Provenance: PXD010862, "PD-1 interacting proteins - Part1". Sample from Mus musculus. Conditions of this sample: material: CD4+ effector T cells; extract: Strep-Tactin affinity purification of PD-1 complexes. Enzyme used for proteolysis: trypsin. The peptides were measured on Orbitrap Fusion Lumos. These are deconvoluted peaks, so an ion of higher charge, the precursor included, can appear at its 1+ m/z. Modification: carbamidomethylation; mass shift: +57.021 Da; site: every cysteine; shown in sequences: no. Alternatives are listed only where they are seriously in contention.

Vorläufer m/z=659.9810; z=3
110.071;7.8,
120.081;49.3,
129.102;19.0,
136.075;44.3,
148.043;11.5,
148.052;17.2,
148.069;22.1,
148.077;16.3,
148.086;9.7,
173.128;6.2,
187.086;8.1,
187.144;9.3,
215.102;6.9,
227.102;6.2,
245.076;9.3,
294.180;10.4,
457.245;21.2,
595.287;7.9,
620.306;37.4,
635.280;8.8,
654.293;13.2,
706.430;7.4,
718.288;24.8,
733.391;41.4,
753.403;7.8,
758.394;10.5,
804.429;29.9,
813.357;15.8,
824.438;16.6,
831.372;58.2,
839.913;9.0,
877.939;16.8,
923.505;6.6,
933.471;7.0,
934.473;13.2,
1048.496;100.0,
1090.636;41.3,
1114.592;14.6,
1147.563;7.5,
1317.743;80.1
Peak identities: 294.18 [y(2) +FK] | 457.25 [y(3) +Y] | 620.31 [y(4) +Y] | 733.39 [y(5) +I] | 804.43 [y(6) +A] | 933.47 [y(7) +E] | 1048.50 [y(8) +D] | 1147.56 [y(9) +V] | 718.29 [b(6)] | 831.37 [b(7) +I] | 129.10 [y(1)-H2O] | 813.36 [b(7)-H2O] | 215.10 [int VD] | 245.08 [int DE] | 120.08 [imm. F] | 136.08 [imm. Y]
Shortlist:
#1 ET(+27.99)KDTDIVDEAIYYFK (40%)
#2 ETKDT(+27.99)DIVDEAIYYFK (40%)
Too few site-determining ions to place the modification firmly.
Protein match: Actin-related protein 2/3 complex subunit 3 (Arpc3, Q9JM76)
Neutral mass: 1976.921 Da